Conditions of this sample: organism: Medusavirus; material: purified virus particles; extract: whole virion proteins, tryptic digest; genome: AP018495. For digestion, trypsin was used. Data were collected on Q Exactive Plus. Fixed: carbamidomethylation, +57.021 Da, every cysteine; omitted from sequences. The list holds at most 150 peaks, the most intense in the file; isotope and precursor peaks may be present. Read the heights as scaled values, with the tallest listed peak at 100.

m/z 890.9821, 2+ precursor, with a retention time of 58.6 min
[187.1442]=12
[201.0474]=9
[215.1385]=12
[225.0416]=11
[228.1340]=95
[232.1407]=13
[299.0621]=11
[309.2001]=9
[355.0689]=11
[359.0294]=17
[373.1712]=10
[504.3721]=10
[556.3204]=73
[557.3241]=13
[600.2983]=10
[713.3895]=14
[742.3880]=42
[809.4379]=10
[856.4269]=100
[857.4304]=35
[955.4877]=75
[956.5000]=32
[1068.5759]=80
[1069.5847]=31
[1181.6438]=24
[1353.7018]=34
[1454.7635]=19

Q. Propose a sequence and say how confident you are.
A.
- LNVTGDILVNGEPVQGR (very high, 99%)

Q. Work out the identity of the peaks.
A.
232.14 y2
556.32 y5
742.39 y7
856.43 y8
955.49 y9
1068.58 y10
1181.64 y11
1353.70 y13
1454.76 y14
228.13 b2
600.30 b6
713.39 b7
809.44 b8-NH3
373.17 internal VTGD
557.32 y5 isotope
857.43 y8 isotope
1069.58 y10 isotope